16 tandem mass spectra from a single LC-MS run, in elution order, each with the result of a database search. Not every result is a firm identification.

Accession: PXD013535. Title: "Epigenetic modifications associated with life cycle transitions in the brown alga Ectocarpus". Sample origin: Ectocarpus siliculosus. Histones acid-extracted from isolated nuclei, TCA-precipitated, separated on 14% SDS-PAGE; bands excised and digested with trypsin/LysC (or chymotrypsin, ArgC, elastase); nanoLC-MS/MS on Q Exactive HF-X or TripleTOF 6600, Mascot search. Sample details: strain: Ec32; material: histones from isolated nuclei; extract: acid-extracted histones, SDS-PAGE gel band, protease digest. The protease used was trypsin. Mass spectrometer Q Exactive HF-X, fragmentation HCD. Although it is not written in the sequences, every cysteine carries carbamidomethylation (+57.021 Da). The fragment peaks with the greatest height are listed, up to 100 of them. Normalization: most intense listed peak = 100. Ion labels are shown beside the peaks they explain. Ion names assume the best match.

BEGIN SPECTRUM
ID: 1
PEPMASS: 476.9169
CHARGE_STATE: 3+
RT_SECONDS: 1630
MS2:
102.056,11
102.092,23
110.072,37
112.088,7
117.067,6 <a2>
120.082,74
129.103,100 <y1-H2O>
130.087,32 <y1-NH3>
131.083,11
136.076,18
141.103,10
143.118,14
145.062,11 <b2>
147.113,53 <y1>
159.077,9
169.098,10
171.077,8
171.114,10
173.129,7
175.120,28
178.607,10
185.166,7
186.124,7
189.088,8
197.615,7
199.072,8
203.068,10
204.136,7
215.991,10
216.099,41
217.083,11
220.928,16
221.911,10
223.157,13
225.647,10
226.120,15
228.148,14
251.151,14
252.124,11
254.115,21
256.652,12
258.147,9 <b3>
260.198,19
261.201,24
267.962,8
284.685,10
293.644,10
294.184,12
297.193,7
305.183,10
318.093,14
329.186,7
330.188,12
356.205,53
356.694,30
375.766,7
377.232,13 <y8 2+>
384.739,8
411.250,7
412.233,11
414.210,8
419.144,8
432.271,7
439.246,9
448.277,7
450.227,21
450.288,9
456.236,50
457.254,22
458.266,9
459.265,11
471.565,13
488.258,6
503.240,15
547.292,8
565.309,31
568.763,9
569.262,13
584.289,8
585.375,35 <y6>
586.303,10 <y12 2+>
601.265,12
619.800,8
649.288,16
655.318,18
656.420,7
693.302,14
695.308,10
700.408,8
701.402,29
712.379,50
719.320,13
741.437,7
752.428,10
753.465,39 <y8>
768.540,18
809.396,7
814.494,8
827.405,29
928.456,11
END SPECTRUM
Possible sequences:
  SGLSDDTPAPAKAAK - probable, 85%
  other - unlikely, 15%
Modified residues: none
Theoretical neutral mass: 1427.7256 Da
Neutral mass: 1427.729 Da
Probably co-isolated: RAQM(ox)TDFDRFK, 3+, precursor 477.57. Ions: b2 228.148, y2 294.184, b3 356.205, y3 450.288, b4 503.240, y4 565.309, y5 712.379, b6 719.320, y6 827.405, y7 928.456

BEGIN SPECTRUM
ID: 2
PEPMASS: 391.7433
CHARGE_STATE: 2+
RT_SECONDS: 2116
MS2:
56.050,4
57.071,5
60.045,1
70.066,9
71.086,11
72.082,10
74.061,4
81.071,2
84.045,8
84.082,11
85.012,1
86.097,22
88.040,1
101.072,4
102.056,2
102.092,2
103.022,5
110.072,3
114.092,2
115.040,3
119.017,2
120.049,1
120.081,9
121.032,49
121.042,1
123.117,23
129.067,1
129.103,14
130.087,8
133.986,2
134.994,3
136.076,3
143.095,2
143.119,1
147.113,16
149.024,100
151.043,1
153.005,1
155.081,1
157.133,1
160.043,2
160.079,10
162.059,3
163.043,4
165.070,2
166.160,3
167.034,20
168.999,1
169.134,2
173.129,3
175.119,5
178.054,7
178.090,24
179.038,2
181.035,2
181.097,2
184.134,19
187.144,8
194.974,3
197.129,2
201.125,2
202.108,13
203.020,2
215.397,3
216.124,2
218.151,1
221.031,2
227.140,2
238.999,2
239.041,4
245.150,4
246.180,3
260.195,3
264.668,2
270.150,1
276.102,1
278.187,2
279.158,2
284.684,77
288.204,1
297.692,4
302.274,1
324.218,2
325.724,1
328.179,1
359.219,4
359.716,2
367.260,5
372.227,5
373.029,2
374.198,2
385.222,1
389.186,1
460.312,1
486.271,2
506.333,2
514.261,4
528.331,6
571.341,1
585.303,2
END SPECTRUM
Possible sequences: no peptide assigned
Neutral mass: 781.472 Da

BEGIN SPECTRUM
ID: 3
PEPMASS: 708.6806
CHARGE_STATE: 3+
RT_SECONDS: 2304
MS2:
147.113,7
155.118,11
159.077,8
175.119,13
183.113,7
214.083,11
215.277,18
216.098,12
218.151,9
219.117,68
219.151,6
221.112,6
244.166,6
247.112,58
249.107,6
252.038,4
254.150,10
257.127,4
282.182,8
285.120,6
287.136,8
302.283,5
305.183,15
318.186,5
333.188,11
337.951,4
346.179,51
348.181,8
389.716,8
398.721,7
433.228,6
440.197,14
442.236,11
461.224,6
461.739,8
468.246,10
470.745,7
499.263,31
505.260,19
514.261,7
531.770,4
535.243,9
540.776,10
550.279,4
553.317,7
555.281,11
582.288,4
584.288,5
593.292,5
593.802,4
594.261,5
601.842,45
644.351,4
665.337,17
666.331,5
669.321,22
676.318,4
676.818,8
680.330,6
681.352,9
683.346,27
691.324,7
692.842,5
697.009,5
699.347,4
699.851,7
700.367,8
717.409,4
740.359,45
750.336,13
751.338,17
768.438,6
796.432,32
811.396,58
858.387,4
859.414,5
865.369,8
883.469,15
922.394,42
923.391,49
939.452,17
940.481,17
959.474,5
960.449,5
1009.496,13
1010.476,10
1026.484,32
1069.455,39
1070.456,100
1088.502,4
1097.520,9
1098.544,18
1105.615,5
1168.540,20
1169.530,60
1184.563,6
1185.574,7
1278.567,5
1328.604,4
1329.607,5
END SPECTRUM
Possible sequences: no peptide assigned
Neutral mass: 2123.020 Da
Part of the spectrum fits: M(ox)VVFGDSQSDTGR, 2+, precursor 707.82. Ions: y1 175.119, b2 247.112, y3 333.188, b3 346.179, y5 535.243, y7 750.336, y8 865.369, y10 1069.455

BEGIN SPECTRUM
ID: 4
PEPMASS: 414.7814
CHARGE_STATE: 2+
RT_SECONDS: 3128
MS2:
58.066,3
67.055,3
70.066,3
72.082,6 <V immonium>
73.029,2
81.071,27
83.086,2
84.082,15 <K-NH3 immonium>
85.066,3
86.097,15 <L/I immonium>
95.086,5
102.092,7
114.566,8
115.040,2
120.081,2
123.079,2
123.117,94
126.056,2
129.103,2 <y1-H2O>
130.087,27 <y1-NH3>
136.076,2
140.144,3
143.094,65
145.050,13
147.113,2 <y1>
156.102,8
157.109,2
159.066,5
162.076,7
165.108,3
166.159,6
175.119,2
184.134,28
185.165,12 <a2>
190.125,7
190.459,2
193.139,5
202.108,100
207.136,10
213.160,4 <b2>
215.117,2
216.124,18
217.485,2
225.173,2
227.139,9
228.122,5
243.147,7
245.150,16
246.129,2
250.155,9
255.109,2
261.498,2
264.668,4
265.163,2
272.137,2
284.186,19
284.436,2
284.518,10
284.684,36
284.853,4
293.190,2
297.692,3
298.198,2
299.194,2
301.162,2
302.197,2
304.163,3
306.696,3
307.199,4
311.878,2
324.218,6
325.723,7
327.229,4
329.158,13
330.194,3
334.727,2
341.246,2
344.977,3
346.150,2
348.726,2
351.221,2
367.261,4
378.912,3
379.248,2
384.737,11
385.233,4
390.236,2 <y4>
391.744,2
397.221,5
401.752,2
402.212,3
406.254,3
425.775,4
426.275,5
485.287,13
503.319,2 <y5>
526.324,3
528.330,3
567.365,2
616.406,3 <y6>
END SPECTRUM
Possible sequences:
  LVLIGSVK - possible, 40%
  other - possible, 60%
Neutral mass: 827.548 Da

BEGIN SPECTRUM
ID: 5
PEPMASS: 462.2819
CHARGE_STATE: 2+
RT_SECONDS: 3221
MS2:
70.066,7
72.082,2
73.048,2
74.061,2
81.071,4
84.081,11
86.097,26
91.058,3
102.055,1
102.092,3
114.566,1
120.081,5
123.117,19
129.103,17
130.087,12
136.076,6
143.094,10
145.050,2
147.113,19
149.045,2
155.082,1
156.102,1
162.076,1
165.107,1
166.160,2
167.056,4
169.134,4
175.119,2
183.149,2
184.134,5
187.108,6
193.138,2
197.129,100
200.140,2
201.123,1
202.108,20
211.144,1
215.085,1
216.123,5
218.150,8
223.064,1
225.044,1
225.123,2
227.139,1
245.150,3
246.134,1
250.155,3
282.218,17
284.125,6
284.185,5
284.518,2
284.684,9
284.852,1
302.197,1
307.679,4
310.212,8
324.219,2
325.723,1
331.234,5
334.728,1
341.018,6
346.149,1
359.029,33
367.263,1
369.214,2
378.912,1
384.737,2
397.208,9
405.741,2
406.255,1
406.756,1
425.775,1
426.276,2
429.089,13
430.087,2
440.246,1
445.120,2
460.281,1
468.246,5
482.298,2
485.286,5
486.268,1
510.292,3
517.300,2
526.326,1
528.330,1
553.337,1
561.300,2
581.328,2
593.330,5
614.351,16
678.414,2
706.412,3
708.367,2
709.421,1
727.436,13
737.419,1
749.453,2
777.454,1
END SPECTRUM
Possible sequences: unassigned
Neutral mass: 922.549 Da

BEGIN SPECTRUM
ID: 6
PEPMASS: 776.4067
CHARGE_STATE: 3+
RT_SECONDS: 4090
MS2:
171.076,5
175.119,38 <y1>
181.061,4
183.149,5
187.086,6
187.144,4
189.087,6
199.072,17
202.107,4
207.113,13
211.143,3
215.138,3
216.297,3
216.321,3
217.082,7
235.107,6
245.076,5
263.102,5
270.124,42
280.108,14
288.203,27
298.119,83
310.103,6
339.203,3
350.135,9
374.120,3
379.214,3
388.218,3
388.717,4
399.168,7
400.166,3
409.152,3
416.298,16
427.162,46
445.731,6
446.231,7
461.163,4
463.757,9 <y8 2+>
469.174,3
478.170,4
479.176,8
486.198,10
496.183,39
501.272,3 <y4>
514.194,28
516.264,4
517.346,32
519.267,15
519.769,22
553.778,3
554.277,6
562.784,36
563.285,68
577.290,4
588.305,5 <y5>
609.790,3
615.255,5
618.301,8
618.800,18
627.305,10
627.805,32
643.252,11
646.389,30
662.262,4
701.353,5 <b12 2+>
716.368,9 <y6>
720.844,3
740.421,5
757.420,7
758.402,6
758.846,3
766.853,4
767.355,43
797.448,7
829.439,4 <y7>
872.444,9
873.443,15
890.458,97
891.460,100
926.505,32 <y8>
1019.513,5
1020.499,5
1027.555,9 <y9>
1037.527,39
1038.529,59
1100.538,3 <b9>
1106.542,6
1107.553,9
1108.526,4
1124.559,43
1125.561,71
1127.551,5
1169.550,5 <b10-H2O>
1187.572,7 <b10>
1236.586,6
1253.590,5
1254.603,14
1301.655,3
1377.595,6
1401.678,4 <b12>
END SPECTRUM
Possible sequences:
  R(me)IDLELGCESLTPIQSPQTR - possible, 60%
  RIDLELGCE(me)SLTPIQSPQTR - unlikely, 20%
  other - unlikely, 20%
The fragments leave the site open.
Neutral mass: 2326.198 Da

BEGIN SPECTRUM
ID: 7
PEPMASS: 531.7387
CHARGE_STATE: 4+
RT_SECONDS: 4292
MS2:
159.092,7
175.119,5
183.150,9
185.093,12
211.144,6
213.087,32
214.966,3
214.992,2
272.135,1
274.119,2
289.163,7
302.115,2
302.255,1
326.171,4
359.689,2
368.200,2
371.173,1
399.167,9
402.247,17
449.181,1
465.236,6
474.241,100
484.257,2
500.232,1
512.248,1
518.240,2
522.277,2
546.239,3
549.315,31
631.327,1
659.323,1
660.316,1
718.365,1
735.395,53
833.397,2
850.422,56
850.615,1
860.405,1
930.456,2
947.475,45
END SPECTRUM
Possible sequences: no peptide assigned
Neutral mass: 2122.926 Da
Part of the spectrum fits: IPDWFLNR, 2+, precursor 530.78. Ions: y1 175.119, b2 211.144, y2 289.163, b3 326.171, y3 402.247, b4 512.248, y4 549.315, b5 659.323, y5 735.395, y6 850.422, y7 947.475

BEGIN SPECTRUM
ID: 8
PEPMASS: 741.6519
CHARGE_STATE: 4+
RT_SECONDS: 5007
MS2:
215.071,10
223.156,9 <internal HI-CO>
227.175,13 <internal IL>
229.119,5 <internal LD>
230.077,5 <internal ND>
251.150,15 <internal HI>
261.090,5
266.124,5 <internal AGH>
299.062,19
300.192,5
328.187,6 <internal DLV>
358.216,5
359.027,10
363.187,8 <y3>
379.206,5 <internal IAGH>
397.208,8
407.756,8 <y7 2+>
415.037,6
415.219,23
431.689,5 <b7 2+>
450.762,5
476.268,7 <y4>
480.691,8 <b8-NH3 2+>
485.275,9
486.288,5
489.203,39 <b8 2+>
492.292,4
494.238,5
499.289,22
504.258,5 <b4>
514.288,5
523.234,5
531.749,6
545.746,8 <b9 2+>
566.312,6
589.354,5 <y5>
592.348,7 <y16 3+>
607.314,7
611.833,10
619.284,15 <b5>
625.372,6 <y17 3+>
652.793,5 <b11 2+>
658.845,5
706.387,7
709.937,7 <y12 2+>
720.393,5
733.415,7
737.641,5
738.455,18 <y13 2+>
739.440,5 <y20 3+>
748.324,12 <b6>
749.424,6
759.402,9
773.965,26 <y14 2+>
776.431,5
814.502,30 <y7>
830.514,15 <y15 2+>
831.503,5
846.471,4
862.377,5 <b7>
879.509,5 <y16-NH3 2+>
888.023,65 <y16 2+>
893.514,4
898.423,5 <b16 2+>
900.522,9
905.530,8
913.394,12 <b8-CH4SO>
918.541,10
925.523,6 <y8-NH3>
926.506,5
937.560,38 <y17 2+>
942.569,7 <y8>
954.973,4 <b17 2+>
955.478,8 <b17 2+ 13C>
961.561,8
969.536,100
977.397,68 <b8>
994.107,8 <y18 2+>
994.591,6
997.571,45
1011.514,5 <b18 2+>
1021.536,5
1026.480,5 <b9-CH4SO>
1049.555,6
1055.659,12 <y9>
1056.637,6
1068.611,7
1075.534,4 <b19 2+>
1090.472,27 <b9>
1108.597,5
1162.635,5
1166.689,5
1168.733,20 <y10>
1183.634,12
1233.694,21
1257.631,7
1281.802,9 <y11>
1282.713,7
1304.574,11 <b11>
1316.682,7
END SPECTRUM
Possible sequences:
  M(ox)RSLDENDLVDIAGHILLQPKILSEK - confident, 99%
Modified residues: oxidation on M1
Theoretical neutral mass: 2962.5798 Da
Neutral mass: 2962.578 Da

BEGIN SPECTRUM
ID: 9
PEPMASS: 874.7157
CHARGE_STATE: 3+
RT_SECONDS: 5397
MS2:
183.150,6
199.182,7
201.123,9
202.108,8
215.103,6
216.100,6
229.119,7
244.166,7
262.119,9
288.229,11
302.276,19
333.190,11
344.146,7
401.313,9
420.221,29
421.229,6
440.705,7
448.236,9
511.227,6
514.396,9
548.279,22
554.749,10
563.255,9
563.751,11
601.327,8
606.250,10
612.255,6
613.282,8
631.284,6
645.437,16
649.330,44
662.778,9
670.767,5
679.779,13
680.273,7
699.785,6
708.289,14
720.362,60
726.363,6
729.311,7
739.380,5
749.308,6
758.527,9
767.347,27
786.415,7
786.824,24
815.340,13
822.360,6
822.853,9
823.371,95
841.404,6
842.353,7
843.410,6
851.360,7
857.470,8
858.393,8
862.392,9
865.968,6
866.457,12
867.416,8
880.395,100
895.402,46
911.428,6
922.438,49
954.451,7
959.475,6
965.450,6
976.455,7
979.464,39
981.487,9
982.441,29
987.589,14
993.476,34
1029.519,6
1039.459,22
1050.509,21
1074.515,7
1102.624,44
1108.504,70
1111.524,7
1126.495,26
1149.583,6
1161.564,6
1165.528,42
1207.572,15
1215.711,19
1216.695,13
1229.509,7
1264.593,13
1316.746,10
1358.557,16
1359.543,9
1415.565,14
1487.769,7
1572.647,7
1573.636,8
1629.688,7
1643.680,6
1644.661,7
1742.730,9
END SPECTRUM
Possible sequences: unknown
Neutral mass: 2621.125 Da

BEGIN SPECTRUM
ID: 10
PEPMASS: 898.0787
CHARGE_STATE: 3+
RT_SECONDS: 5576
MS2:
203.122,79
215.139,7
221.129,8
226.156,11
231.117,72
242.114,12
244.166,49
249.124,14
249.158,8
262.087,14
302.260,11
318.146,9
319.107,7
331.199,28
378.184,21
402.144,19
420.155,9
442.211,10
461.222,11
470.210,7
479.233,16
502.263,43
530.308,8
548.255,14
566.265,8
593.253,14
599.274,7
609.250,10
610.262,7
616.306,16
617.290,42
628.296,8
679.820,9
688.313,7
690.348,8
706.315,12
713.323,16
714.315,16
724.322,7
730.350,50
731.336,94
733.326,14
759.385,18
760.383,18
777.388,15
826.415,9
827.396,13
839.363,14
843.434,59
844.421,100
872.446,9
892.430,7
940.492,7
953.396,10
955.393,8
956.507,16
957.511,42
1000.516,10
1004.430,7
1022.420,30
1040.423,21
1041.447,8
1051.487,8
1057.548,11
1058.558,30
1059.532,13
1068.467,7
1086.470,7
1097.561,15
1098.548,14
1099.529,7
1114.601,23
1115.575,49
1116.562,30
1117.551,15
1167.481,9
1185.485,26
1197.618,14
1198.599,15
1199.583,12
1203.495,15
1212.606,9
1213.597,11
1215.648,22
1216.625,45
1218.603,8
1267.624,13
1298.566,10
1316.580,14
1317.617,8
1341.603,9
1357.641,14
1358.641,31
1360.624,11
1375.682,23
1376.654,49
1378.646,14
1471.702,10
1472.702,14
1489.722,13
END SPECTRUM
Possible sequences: unassigned
Neutral mass: 2691.214 Da

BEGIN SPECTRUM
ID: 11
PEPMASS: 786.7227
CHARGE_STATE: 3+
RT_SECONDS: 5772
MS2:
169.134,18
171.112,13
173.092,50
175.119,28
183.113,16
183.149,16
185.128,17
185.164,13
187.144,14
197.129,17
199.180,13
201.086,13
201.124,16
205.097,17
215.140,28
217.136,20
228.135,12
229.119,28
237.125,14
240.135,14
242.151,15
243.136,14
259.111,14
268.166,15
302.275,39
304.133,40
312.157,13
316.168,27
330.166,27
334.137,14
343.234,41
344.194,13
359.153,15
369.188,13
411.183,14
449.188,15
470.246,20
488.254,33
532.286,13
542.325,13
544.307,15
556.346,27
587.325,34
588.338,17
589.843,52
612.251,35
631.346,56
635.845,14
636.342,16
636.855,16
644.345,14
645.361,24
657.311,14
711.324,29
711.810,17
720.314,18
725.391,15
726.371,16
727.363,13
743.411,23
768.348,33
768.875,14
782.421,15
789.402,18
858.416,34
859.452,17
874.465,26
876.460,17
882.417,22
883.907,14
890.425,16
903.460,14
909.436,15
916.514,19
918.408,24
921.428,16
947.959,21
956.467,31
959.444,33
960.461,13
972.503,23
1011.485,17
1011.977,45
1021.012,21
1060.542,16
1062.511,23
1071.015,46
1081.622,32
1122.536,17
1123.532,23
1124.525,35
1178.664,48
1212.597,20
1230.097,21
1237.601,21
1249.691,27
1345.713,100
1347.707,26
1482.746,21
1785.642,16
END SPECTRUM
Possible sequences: no peptide assigned
Neutral mass: 2357.146 Da

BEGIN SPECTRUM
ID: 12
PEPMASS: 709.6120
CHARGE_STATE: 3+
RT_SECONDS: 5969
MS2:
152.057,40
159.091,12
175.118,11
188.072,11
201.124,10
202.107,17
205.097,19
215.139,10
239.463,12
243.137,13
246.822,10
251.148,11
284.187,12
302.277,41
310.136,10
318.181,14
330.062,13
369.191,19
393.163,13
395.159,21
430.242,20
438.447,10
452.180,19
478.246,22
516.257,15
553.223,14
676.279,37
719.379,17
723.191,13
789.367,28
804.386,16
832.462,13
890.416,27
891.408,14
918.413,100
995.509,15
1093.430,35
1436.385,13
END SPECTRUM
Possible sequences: no peptide assigned
Neutral mass: 2125.814 Da

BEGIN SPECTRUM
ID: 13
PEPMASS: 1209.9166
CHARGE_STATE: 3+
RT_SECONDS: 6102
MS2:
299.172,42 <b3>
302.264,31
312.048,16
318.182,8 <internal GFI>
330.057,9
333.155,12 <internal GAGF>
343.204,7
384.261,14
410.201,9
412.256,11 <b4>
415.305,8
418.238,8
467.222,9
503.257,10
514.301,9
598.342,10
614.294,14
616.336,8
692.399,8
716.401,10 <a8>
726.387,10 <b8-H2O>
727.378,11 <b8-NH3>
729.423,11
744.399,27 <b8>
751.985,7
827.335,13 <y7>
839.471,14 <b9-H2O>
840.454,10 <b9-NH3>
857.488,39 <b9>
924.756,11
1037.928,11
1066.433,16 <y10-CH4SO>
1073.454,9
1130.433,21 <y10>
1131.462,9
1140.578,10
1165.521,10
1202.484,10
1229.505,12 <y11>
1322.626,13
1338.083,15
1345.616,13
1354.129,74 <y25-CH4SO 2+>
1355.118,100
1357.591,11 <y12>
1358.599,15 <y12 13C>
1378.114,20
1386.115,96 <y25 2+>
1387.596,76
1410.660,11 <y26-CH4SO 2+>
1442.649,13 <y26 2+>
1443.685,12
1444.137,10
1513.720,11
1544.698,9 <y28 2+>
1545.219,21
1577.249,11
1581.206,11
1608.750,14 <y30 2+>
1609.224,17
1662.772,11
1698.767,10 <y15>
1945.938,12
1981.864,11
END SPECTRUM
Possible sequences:
  IQGIGAGFIPGNCDTSLIDEVLKVTSDESM(ox)AM(ox)AR - probable, 90%
Modified residues: oxidation on M30 and oxidation on M32
Theoretical neutral mass: 3626.7266 Da
Neutral mass: 3626.728 Da

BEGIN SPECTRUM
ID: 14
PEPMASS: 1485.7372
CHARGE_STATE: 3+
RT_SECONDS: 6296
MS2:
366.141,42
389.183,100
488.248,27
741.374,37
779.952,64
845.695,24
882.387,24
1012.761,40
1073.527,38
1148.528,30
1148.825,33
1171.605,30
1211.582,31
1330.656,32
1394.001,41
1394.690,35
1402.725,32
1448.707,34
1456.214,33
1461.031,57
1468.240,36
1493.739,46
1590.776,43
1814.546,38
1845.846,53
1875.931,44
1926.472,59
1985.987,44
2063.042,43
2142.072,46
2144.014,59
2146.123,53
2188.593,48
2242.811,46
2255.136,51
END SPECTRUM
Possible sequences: none found
Neutral mass: 4454.190 Da

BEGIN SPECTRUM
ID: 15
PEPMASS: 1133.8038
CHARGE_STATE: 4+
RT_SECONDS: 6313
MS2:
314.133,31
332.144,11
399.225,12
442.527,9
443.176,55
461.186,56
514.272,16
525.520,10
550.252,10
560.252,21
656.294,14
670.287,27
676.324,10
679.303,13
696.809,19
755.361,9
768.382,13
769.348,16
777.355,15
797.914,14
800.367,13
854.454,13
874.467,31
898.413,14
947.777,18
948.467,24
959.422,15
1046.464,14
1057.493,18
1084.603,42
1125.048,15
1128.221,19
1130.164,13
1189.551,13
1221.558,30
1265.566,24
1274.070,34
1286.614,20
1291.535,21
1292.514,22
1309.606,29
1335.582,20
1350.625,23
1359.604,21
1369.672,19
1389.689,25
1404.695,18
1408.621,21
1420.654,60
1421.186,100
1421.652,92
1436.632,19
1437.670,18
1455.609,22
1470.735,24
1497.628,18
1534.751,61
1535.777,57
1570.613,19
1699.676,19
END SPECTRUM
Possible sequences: no reliable match
Neutral mass: 4531.186 Da

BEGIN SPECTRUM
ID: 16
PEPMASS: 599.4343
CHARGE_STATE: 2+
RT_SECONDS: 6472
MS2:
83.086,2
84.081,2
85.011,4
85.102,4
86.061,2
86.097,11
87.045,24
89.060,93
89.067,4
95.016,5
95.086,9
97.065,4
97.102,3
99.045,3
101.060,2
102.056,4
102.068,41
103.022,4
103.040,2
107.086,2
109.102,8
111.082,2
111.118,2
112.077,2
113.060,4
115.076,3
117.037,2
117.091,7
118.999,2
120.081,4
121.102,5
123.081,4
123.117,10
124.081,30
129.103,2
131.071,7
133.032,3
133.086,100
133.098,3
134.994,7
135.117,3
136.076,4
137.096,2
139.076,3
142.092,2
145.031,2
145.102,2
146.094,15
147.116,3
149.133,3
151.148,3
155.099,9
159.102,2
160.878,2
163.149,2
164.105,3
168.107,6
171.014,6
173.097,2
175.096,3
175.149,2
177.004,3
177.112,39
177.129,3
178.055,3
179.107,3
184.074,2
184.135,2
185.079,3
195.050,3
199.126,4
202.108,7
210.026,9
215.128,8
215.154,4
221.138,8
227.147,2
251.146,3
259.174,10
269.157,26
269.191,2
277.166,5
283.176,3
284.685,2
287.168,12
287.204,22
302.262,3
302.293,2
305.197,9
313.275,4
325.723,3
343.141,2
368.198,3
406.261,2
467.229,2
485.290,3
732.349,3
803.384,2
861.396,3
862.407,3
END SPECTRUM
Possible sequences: no reliable match
Neutral mass: 1196.854 Da